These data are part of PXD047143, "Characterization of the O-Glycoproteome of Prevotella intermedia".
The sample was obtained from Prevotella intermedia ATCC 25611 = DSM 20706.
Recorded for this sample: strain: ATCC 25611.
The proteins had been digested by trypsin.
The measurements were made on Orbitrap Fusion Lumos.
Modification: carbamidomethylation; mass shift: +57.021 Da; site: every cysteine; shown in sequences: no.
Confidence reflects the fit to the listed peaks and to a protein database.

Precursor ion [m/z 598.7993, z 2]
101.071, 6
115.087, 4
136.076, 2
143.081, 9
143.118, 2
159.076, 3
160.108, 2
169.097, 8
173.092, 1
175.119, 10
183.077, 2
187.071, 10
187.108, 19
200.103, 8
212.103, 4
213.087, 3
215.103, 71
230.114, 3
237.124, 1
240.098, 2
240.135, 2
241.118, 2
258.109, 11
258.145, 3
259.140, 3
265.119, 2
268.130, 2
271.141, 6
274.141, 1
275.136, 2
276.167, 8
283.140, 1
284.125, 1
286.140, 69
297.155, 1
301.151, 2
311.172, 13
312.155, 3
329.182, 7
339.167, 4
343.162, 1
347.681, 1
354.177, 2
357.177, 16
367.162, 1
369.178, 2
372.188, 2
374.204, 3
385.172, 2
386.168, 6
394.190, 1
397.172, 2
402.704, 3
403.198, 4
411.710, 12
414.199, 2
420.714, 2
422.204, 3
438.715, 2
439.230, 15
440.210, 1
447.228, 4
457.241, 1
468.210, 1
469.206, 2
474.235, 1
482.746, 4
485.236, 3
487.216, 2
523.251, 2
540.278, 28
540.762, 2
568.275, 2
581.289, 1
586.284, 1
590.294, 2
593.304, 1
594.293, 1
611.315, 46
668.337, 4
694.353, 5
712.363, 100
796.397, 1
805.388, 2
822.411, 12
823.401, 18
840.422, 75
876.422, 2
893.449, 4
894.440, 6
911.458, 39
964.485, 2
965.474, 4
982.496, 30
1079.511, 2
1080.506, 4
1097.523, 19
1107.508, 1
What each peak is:
y1 +R 175.12
y2 +T 276.17
y3 +Y 439.23
y4 +T 540.28
y5 +A 611.32
y6 +T 712.36
y7 +Q 840.42
y7(2+) 420.71
y8 +A 911.46
y9 +A 982.50
y10 +D 1097.52
b2 +VD 215.10
b3 +A 286.14
b4 +A 357.18
b5 +Q 485.24
b6 +T 586.28
y2-NH3 259.14
y3-NH3 422.20
y4-NH3 523.25
y5-H2O 593.30
y5-NH3 594.29
y5-H2O(2+) 297.16
y6-H2O 694.35
y6-H2O(2+) 347.68
y7-H2O 822.41
y7-NH3 823.40
y7-H2O(2+) 411.71
y8-H2O 893.45
y8-NH3 894.44
y8-H2O(2+) 447.23
y9-H2O 964.49
y9-NH3 965.47
y9-H2O(2+) 482.75
y10-H2O 1079.51
y10-NH3 1080.51
b3-H2O 268.13
b4-H2O 339.17
b5-NH3 468.21
b6-H2O 568.28
a2 187.11
a3 258.15
a4 329.18
a5 457.24
int AA-CO 115.09
int AA 143.08
int DA-CO 159.08
int TA 173.09
int DA 187.07
int AQ 200.10
int QT-H2O 212.10
int QT 230.11
int TY-CO 237.12
int DAA 258.11
int TY 265.12
int AAQ 271.14
int TAT 274.14
int AQT-H2O 283.14
int AQT 301.15
int AAQT 372.19
int DAAQ 386.17
Q immonium 101.07
Y immonium 136.08
Leading candidate: VDAAQTATYTR [0.99]
Mass error: +0.6 ppm; Intensity explained: 90%; Cleavages seen: 10 of 10; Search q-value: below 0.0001; Residues the ladder does not order: none